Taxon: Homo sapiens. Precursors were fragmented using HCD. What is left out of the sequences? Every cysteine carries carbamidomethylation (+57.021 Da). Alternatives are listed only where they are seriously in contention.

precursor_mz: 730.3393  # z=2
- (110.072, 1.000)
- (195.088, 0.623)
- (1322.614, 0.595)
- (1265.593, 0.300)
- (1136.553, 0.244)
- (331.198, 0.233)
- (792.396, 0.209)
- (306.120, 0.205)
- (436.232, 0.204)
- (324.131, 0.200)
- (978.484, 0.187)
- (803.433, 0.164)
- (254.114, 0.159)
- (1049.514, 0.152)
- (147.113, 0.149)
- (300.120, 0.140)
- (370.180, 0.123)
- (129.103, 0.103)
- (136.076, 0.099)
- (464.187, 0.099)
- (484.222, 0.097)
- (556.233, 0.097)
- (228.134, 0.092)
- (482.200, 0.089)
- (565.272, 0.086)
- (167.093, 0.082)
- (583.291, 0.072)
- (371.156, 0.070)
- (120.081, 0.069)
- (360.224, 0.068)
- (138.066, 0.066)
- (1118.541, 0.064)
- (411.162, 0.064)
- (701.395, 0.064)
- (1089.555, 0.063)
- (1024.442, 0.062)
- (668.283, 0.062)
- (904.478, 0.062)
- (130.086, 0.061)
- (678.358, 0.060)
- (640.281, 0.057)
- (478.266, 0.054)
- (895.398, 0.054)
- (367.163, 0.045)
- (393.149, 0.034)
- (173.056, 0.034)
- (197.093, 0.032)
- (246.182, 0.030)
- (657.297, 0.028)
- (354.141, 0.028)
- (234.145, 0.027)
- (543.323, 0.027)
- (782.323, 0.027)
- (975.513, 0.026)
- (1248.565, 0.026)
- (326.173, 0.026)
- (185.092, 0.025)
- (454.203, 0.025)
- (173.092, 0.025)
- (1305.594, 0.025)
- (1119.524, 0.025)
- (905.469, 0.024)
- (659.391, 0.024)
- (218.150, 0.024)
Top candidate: HGESAWNLENRF, probability 99%
Modifications: none | Formula: C64H90N20O20 | Calculated monoisotopic mass: 1458.6640 Da | Precursor mass error: +0.0 ppm | Source protein: Phosphoglycerate mutase 1 (PGAM1, P18669) | Protein positions: 11-22 | Neutral mass: 1458.664 Da | Order not shown by the fragments: N10-F12
Assigned peaks: 110.072 is immonium H | 120.081 is immonium F | 167.093 is a2+ | 195.088 is b2+ | 228.134 is NL internal | 306.120 is b3-H2O+ | 324.131 is b3+ | 393.149 is b4-H2O+ | 411.162 is b4+ | 436.232 is y3+ | 454.203 is a5+ | 464.187 is b5-H2O+ | 482.200 is b5+ | 565.272 is y4+ | 640.281 is a6+ | 668.283 is b6+ | 678.358 is y5+ | 782.323 is b7+ | 792.396 is y6+ | 895.398 is b8+ | 978.484 is y7+ | 1024.442 is b9+ | 1049.514 is y8+ | 1118.541 is y9-H2O+ | 1119.524 is y9-NH3+ | 1136.553 is y9+ | 1248.565 is y10-NH3+ | 1265.593 is y10+ | 1305.594 is y11-NH3+ | 1322.614 is y11+